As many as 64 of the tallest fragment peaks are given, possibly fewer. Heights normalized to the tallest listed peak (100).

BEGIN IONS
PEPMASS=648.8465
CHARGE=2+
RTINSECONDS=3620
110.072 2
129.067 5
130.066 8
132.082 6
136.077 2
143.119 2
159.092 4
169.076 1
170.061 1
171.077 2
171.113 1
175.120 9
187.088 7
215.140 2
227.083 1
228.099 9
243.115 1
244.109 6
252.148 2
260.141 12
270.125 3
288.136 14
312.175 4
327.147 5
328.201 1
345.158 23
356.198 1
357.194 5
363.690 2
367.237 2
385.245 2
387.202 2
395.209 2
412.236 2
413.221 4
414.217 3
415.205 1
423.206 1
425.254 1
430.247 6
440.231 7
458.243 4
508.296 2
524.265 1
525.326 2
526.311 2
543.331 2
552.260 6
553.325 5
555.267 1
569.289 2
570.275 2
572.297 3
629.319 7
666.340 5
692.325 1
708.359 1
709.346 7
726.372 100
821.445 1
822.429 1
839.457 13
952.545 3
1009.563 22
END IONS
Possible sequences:
1. TWGLLPGPYHR, probability 99%
Modified residues: none; Calculated monoisotopic mass: 1295.6775 Da; Precursor error: +0.7 ppm; Cleavages seen: 7 of 10; From protein: Protein misato homolog 1 (MSTO1, Q9BUK6); Protein positions: 260-270; Taxon: Homo sapiens
Fragment annotation:
  175.120 y1
  572.297 y4
  629.319 y5
  726.372 y6
  363.690 y6^2+
  839.457 y7
  952.545 y8
  1009.563 y9
  288.136 b2
  345.158 b3
  458.243 b4
  555.267 y4-NH3
  709.346 y6-NH3
  822.429 y7-NH3
  270.125 b2-H2O
  327.147 b3-H2O
  440.231 b4-H2O
  260.141 a2
  430.247 a4
  143.119 internal GL-CO
  171.113 internal GL
  244.109 internal WG
  357.194 internal WGL
  552.260 internal PGPYH
  110.072 H immonium
  136.077 Y immonium
  159.092 W immonium

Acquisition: Source species: Homo sapiens. These are HCD spectra.